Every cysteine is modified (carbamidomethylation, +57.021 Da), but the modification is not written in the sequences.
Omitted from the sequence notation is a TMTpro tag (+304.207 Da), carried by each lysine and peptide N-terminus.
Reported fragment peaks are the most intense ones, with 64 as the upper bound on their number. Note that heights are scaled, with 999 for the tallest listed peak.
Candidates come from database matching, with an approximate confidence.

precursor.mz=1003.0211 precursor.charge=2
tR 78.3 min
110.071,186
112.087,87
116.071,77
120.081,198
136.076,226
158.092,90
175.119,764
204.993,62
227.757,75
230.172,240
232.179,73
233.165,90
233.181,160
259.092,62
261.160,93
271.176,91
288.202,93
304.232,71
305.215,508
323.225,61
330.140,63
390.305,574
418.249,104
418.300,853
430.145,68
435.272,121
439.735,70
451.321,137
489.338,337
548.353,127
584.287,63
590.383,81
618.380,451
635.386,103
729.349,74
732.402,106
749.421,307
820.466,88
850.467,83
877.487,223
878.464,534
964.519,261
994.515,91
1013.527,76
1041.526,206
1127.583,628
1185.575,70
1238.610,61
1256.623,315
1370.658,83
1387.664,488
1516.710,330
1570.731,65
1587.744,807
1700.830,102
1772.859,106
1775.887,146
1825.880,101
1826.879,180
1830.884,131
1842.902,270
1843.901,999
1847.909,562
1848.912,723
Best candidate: IAEMEYSGANSIFLR
Estimated confidence: very strong
Modifications: only the fixed ones
Formula: C83[13C]7H142N20[15N]2O27S
Calculated monoisotopic mass: 2004.0311 Da
Mass error: -1.7 ppm
Protein match: Bystin (BYSL, Q13895)
Species: Homo sapiens
Residues whose order the peaks leave open: none
What each peak is: 418.300 b1 | 1587.744 y14 | 175.119 y1 | 1127.583 y10 | 390.305 a1 | 878.464 b5 | 305.215 intact tag | 1387.664 y12 | 618.380 b3 | 489.338 b2 | 1516.710 y13 | 1256.623 b9 | 749.421 b4 | 964.519 y9 | 136.076 Y immonium | 877.487 y8 | 1041.526 b6 | 120.081 F immonium | 548.353 y4 | 435.272 y3 | 732.402 y6-NH3 | 418.249 y3-NH3 | 635.386 y5 | 1700.830 b13-NH3 | 288.202 y2 | 261.160 int. IF | 271.176 y2-NH3 | 994.515 parent-NH3++ | 233.165 int. IF-CO | 158.092 y1-NH3 | 820.466 y7 | 112.087 R-NH3 immonium | 850.467 a5 | 1370.658 b10 | 590.383 a3 | 1013.527 a6 | 1185.575 b8 | 1570.731 y14-NH3 | 330.140 int. SGAN | 1238.610 b9-H2O

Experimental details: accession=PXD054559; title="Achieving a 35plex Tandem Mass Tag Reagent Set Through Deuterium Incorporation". The material is from Homo sapiens. Enzymatic digestion was performed using trypsin. The experiment used HCD for fragmentation.